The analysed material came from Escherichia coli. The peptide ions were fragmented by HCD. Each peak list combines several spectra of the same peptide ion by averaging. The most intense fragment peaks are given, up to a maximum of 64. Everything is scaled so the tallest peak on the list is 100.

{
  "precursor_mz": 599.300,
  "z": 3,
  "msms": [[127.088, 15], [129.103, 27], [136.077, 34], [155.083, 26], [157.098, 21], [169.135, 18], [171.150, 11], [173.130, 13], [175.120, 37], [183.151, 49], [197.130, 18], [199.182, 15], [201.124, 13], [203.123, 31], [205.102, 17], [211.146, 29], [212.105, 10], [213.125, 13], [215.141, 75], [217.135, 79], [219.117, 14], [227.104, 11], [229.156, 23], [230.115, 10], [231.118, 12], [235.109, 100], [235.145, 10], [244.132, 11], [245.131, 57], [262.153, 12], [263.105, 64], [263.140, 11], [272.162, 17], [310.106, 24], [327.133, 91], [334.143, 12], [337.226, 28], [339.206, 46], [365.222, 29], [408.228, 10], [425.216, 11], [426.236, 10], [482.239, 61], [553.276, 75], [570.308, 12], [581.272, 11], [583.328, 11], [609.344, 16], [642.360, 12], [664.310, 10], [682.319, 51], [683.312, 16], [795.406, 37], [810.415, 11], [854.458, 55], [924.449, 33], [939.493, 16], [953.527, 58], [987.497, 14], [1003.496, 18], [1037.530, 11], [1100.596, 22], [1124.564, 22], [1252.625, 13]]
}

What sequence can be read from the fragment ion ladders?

Precursor at m/z 599.300 and 3+, hence neutral mass 1794.878 Da.

y-ion ladder, read starting at the C-terminus, from H2O plus a proton (19.018):
y1 175.120: +156.102 = R
y2 262.153: +87.033 = S
y3 425.216: +163.063 = Y
y4 482.239: +57.023 = G
y5 553.276: +71.037 = A
y6 682.319: +129.043 = E
y7 795.406: +113.087 = L/I
y8 924.449: +129.043 = E
y9 1037.530: +113.081 = L/I
y10 1124.564: +87.034 = S
y11 1252.625: +128.061 = Q
Step from the last y ion to MH+: 543.26 = an unassigned stretch

b series, read from the N-terminus, beginning at a proton (1.007):
b2 263.105: +262.098 = maybe D + F, or M + M; order not shown
b3 334.143: +71.038 = A

Across the two ladders, b 334.143 to the complement of y 1252.625: 210.12 = maybe L/I + P; order not shown

Partial sequence: (262.098 Da)A(210.12 Da)QSLELEAGYSR. I and L are not distinguished.

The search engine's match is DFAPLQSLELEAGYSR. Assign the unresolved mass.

DF accounts for the 262.098 gap (calc. 262.095).
PL accounts for the 210.12 gap (calc. 210.137).
The whole peptide comes to 1794.879 Da, against 1794.878 measured.

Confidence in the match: 99%
Annotation:
175.12  y1 +R
262.15  y2 +S
425.22  y3 +Y
482.24  y4 +G
553.28  y5 +A
682.32  y6 +E
795.41  y7 +L
924.45  y8 +E
1037.53  y9 +L
1124.56  y10 +S
1252.63  y11 +Q
263.11  b2 +DF
334.14  b3 +A
664.31  y6-H2O
235.11  a2
173.13  int(SL-CO)
183.15  int(PL-CO)
201.12  int(SL)
211.15  int(PL)
219.12  int(FA)
339.21  int(PLQ)
426.24  int(PLQS)
136.08  imm(Y)
683.31  y6 isotope